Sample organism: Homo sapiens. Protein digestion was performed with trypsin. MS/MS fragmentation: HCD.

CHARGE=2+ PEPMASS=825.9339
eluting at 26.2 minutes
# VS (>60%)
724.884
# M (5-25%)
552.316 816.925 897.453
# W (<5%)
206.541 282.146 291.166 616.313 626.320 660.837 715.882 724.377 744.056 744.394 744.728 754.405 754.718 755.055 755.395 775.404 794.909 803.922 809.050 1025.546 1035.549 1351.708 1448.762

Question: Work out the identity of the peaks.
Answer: 282.146 [b3-H2O] | 291.166 [y3] | 552.316 [PPTQK internal] | 616.313 [y6] | 626.320 [b6] | 715.882 [y14-H2O++] | 724.884 [y14++] | 754.405 [b7] | 775.404 [y15++] | 816.925 [p-H2O++] | 897.453 [y9] | 1025.546 [y10] | 1035.549 [b10] | 1351.708 [y13] | 1448.762 [y14]

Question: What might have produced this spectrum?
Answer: TTPPTQKPPSPPMSGK
How sure: almost certain, 99%

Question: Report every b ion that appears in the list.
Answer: b6, b7 and b10.

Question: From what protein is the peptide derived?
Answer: Abl interactor 2 (ABI2, Q9NYB9), residues 174 to 189.

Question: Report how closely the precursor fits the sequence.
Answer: The error is +5.2 ppm relative to the theoretical m/z of 825.9296.